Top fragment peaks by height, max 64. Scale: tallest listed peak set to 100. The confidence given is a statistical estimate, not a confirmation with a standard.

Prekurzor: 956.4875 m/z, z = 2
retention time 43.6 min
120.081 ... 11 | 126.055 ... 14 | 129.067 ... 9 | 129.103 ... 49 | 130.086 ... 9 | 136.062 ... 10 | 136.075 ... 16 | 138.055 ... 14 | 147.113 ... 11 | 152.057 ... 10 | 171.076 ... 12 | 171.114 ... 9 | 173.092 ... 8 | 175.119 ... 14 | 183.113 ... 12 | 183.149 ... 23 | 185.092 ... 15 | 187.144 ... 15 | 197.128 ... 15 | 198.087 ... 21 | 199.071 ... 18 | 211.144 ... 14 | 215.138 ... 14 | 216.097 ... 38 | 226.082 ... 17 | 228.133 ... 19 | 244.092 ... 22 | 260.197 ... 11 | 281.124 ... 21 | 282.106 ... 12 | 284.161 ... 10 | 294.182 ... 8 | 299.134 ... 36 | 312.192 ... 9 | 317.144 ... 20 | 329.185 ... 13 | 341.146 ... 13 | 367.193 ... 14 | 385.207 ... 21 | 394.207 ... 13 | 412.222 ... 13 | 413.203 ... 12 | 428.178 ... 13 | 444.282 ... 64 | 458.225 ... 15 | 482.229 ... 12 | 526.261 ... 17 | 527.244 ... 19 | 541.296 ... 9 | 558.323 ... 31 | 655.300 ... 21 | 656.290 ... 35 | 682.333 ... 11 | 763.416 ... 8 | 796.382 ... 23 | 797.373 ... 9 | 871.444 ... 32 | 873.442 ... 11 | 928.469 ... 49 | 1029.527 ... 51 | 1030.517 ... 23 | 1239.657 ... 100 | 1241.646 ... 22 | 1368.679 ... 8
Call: QSTLNEPITGPSENPSLK
Assignment confidence: 99%
Elemental formula: C81H134N22O31; Monoisotopic mass: 1910.9585 Da; Precursor error: +1.0 ppm; Backbone bonds with an ion: 11 of 17; Precursor neutral mass: 1910.960 Da; Stretches of unproven order: Q1-S2, L4-N5, P7-I8, P11-E13, P15-S16
Fragment assignments:
m/z 147.11: y(1) +K
m/z 260.20: y(2) +L
m/z 444.28: y(4) +PS
m/z 558.32: y(5) +N
m/z 871.44: y(8) +PSE
m/z 928.47: y(9) +G
m/z 1029.53: y(10) +T
m/z 1239.66: y(12) +PI
m/z 1368.68: y(13) +E
m/z 216.10: b(2) +QS
m/z 317.14: b(3) +T
m/z 129.10: y(1)-H2O
m/z 130.09: y(1)-NH3
m/z 541.30: y(5)-NH3
m/z 198.09: b(2)-H2O
m/z 199.07: b(2)-NH3
m/z 299.13: b(3)-H2O
m/z 412.22: b(4)-H2O
m/z 413.20: b(4)-NH3
m/z 526.26: b(5)-H2O
m/z 527.24: b(5)-NH3
m/z 655.30: b(6)-H2O
m/z 656.29: b(6)-NH3
m/z 183.15: PI-CO internal
m/z 185.09: PS internal
m/z 187.14: TL-CO internal
m/z 197.13: TL-H2O internal
m/z 211.14: PI internal
m/z 215.14: TL internal
m/z 226.08: NE-H2O internal
m/z 228.13: LN internal
m/z 244.09: NE internal
m/z 294.18: PIT-H2O internal
m/z 312.19: PIT internal
m/z 341.15: NEP internal
m/z 428.18: PSEN internal
m/z 458.23: TLNE internal

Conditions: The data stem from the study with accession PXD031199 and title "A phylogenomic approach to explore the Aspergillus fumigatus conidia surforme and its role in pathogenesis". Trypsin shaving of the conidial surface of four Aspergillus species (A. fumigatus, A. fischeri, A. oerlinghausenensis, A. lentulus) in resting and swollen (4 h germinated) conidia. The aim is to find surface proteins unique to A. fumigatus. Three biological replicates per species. Recorded for this sample: material: conidial surface peptides (trypsin shaving); medium: potato dextrose agar. Digestion: trypsin. MS used: Q Exactive HF.